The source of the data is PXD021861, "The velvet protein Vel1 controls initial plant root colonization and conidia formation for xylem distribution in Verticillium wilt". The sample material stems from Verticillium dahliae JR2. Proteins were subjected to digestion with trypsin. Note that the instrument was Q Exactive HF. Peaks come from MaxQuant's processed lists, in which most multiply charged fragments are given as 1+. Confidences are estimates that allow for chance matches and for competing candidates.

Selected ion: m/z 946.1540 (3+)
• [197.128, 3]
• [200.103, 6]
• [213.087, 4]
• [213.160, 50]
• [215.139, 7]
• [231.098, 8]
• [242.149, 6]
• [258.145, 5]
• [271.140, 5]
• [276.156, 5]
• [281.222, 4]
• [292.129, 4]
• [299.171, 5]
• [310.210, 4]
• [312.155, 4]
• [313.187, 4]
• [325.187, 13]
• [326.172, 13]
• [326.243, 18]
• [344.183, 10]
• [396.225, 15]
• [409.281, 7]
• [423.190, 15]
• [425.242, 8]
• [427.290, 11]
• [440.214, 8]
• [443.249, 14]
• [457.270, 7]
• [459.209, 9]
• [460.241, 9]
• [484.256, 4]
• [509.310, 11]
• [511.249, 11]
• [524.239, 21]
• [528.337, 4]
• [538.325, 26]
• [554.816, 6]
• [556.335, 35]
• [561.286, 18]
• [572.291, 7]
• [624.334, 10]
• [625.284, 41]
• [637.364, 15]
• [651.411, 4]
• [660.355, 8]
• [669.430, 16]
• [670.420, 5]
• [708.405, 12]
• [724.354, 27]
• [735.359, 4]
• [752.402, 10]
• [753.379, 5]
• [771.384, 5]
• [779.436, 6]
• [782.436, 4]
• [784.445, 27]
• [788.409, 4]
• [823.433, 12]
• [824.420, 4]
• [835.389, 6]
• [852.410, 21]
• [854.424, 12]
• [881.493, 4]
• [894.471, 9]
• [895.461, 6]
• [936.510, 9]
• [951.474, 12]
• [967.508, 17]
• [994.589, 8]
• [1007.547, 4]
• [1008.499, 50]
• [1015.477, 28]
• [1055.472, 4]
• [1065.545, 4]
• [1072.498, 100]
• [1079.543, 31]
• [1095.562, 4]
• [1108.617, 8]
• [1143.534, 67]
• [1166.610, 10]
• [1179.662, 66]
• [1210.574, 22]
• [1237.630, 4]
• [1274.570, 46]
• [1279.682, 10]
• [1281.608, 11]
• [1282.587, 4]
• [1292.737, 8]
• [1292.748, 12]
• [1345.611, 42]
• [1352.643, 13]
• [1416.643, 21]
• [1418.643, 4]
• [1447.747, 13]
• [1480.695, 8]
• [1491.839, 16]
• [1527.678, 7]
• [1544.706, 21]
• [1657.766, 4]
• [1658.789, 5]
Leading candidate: VIITEIDPINALQAAMAGYQVTTM[+15.9949]EK - 0.99
Theoretical neutral mass: 2835.4398 Da
Explained intensity: 79%
Cleavages seen: 22 of 25
Species: Verticillium dahliae
Neutral mass: 2835.440 Da
Ion assignments: {"y2+": 276.156, "y3+": 423.190, "y4+": 524.239, "y5+": 625.284, "y6+": 724.354, "y7+": 852.410, "y8+": 1015.477, "y9+": 1072.498, "y10+": 1143.534, "y11+": 1274.570, "y12+": 1345.611, "y13+": 1416.643, "y14+": 1544.706, "b2+": 213.160, "b3+": 326.243, "b4+": 427.290, "b5+": 556.335, "b7+": 784.445, "b8+": 881.493, "b9+": 994.589, "b10+": 1108.617, "b11+": 1179.662, "b12+": 1292.748, "b14+": 1491.839, "y2-H2O+": 258.145, "y4-CH4SO+": 460.241, "y5-CH4SO+": 561.286, "y6-CH4SO+": 660.355, "y7-CH4SO+": 788.409, "y7-NH3+": 835.389, "y8-CH4SO+": 951.474, "y9-CH4SO+": 1008.499, "y9-NH3+": 1055.472, "y10-CH4SO+": 1079.543, "y11-CH4SO+": 1210.574, "y12-CH4SO+": 1281.608, "y13-CH4SO+": 1352.643, "y14-NH3+": 1527.678, "b4-H2O+": 409.281, "b5-H2O+": 538.325, "b6-H2O+": 651.411, "a5+": 528.337, "int. IT-H2O": 197.128, "int. QA": 200.103, "int. DP": 213.087, "int. IT": 215.139, "int. TE": 231.098, "int. LQ": 242.149, "int. QAA": 271.140, "int. YQ": 292.129, "int. INA": 299.171, "int. ALQ": 313.187, "int. PIN": 325.187, "int. IDP": 326.172, "int. ITE": 344.183, "int. PINA": 396.225, "int. DPIN": 440.214, "int. TEID": 459.209, "int. PINAL": 509.310, "int. PINALQ": 637.364}